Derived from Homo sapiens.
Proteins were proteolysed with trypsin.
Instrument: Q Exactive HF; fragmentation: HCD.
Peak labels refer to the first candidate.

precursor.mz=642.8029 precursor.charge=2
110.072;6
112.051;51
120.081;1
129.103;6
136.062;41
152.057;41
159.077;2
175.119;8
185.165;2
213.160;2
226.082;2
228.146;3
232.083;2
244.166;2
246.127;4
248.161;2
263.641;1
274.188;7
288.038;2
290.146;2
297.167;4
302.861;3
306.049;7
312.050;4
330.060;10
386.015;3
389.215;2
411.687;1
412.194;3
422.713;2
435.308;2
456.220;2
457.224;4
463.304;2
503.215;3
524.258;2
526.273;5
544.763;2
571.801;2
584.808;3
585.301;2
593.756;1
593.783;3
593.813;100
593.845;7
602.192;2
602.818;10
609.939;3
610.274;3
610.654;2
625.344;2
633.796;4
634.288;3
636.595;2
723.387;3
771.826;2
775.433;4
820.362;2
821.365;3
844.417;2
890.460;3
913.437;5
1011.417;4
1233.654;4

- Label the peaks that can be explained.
  y1+ +R 175.119, y2+ +V 274.188, y7+ 775.433, y8+ +D 890.460, b2+ +RA 228.146, b9+ 1011.417, b3-H3PO4+ 297.167, b4-H3PO4+ 412.194, b9-H3PO4+ 913.437, b9-H3PO4++ 457.224, p-H3PO4++ 593.813, p-H2O++ 633.796, p-NH3++ 634.288

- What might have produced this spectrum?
  RAS[+79.9663]DTLSAEVR (almost certain, 99%)